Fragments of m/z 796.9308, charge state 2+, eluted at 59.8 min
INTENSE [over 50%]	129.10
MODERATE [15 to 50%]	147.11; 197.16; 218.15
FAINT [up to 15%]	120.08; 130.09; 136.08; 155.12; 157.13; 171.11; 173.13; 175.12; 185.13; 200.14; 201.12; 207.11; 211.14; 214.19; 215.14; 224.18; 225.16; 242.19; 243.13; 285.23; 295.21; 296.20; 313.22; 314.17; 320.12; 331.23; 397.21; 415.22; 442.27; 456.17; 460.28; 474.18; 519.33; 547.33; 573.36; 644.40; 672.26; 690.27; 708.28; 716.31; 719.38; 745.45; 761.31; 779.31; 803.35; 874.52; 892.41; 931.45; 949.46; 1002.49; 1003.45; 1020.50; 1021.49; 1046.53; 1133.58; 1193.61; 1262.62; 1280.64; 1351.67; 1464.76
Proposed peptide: KIASFGDETAIELAK (0.99)
PTMs: none | Monoisotopic mass: 1591.8457 Da | Intensity explained: 77% | Bonds covered: 13 of 14 | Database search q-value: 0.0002 | From protein: BON domain-containing protein (TDE_0009, Q73RS6) | Residues: 9-23 | Species: Treponema denticola | Measured neutral mass: 1591.847 Da
Peak labels:
147.11 → y1 +K
218.15 → y2 +A
331.23 → y3 +L
460.28 → y4 +E
573.36 → y5 +I
644.40 → y6 +A
745.45 → y7 +T
1046.53 → y10 +GDE
1193.61 → y11 +F
1280.64 → y12 +S
1351.67 → y13 +A
1464.76 → y14 +I
242.19 → b2 +KI
313.22 → b3 +A
547.33 → b5 +SF
719.38 → b7 +GD
949.46 → b9 +ET
1020.50 → b10 +A
1133.58 → b11 +I
1262.62 → b12 +E
129.10 → y1-H2O
130.09 → y1-NH3
200.14 → y2-H2O
201.12 → y2-NH3
442.27 → y4-H2O
224.18 → b2-H2O
225.16 → b2-NH3
295.21 → b3-H2O
296.20 → b3-NH3
931.45 → b9-H2O
1002.49 → b10-H2O
214.19 → a2
285.23 → a3
519.33 → a5
157.13 → IA-CO internal
185.13 → IA internal
215.14 → IE-CO internal
243.13 → IE internal
314.17 → AIE internal
320.12 → FGD internal
120.08 → immonium F

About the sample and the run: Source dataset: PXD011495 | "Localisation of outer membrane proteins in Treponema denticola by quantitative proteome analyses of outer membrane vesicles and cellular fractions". Sample organism: Treponema denticola ATCC 35405. Sample details: strain: ATCC 35405. Proteolysis was carried out with trypsin. Instrument used: Q Exactive.